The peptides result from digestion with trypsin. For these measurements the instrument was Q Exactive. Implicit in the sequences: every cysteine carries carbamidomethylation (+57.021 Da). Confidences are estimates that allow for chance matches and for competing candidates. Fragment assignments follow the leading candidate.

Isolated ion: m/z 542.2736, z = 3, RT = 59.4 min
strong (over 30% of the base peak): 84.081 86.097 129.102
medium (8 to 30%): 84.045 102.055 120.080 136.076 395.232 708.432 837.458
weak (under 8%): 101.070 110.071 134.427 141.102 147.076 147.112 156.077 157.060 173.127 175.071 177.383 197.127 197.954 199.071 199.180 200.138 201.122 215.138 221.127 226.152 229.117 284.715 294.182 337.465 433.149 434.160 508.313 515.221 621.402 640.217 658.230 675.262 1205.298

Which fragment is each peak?
y1 +K (147.112) | y2 +F (294.182) | y3 +T (395.232) | y4 +I (508.313) | y5 +L (621.402) | y6 +S (708.432) | y7 +E (837.458) | b2 +SS (175.071) | b4 +EE (433.149) | b6 +QN (675.262) | y1-H2O (129.102) | b2-H2O (157.060) | b6-NH3 (658.230) | a2 (147.076) | internal-SL-CO (173.127) | internal-SL (201.122) | internal-IT (215.138) | E-H2O immonium (84.045) | K-NH3 immonium (84.081) | L/I immonium (86.097) | Q immonium (101.070) | E immonium (102.055) | F immonium (120.080)

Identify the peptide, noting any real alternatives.
SSEEQNLESLITFK [0.99]

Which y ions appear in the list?
y1, y2, y3, y4, y5, y6 and y7.

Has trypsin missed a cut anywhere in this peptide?
Missed cleavages: none.

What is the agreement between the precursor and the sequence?
Calc. m/z 542.2737, error -0.1 ppm.